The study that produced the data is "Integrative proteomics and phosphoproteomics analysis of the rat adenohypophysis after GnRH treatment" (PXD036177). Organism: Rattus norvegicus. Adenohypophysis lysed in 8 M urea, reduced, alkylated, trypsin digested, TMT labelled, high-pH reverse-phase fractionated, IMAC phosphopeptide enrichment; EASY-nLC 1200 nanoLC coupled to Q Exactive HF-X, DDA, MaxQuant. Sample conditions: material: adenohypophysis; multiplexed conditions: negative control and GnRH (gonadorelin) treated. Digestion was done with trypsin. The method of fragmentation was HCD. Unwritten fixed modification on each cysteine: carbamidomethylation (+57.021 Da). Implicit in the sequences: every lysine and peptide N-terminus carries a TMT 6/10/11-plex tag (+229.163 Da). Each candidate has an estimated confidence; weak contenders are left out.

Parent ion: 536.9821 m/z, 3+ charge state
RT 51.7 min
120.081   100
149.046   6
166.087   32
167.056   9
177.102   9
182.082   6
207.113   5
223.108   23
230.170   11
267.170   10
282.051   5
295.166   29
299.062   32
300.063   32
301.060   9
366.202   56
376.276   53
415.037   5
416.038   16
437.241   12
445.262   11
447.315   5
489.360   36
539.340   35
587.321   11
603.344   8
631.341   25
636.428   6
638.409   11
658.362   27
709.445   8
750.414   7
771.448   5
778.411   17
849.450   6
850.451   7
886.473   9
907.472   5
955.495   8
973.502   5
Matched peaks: 376.276 y(1)+ +K | 489.360 y(2)+ +L | 636.428 y(3)+ +F | 587.321 b(3)+ +LDE | 658.362 b(4)+ +A | 771.448 b(5)+ +L | 886.473 b(6)+ +D | 973.502 b(7)+ +S | 955.495 b(7)-H2O+ | 120.081 F immonium | 230.170 tag ion
Candidate: LDEALDSFLK
Est. probability: 0.99
PTMs: only the fixed ones; Chemical formula: C68[13C]8H123N13[15N]2O22; Bonds covered: 7 of 9; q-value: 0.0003; Source protein: Intraflagellar transport 88 (Ift88, A0A096MK92); Position in protein: 535-544; Species: Rattus norvegicus; Observed mass: 1607.924 Da